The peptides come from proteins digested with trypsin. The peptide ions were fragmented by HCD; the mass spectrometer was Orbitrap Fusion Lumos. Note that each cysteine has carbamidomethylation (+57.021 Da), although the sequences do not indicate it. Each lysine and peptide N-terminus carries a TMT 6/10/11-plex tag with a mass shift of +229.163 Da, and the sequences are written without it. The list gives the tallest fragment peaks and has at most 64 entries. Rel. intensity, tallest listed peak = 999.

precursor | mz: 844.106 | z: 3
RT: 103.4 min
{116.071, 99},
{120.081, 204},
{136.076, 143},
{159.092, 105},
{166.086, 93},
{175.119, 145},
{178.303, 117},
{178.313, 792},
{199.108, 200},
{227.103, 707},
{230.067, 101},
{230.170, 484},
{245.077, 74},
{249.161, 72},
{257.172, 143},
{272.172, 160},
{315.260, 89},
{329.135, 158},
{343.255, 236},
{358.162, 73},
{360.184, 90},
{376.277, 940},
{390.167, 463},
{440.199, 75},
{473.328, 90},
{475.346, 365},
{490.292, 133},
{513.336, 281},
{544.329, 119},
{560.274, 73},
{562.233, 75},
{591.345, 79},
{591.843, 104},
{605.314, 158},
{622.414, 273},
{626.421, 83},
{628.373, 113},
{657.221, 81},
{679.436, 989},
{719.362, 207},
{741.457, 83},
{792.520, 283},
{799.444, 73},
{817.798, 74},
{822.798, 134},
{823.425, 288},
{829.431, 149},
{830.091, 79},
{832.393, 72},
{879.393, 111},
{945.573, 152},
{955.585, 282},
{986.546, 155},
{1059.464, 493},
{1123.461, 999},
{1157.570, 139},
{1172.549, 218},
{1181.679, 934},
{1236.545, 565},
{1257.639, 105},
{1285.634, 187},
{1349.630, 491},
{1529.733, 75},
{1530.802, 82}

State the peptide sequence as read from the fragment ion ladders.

The neutral mass calculated from the precursor m/z 844.106 and charge 3+ is 2529.296 Da.

y ladder as read from the C-terminus, with water plus a proton (19.018) as the base:
y1 376.277: +357.259 = K(+229.16)
y2 475.346: +99.069 = V
y3 622.414: +147.068 = F
y4 679.436: +57.022 = G
y5 792.520: +113.084 = L/I
y6 955.585: +163.065 = Y
y8 1181.679: +226.094 = tentatively E + P, order unknown
Gap from the last y ion to MH+: 1348.62 = a gap, not read here

With a proton (1.007) as the starting point, the b ladder from the N-terminus reads:
b1 343.255: +342.248 = L/I with the terminal +229.16
b2 490.292: +147.037 = M(+15.99)
b3 605.314: +115.022 = D
b4 719.362: +114.048 = N
b5 879.393: +160.031 = C(+57.02)
b7 1123.461: +244.068 = tentatively D + E, order unknown
b8 1236.545: +113.084 = L/I
b9 1349.630: +113.085 = L/I

These steps get as far as LM[Oxidation]DNC{244.068}LL{226.094}YLGFVK, leaving the gaps open. Any L could be I.

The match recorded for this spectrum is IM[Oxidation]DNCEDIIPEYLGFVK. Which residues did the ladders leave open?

ED weighs 244.070, for the gap of 244.068.
PE weighs 226.095, for the gap of 226.094.
Peptide mass: 2529.290 Da (calculated).

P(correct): 0.99
Fragment matches: 1123.461 b7, 679.436 y4, 376.277 y1, 1181.679 y8, 227.103 int(PE), 1236.545 b8, 1059.464 b7-CH4SO, 1349.630 b9, 230.170 tag ion, 390.167 int(PEY), 475.346 y2, 792.520 y5, 955.585 y6, 622.414 y3, 343.255 b1, 1172.549 b8-CH4SO, 719.362 b4, 120.081 imm(F), 199.108 int(PE-CO), 1285.634 b9-CH4SO, 605.314 b3, 136.076 imm(Y), 490.292 b2, 879.393 b5, 591.843 y8^2 M+1, 315.260 a1, 591.345 y8^2, 245.077 int(ED), 358.162 int(EDI), 560.274 int(PEYLG)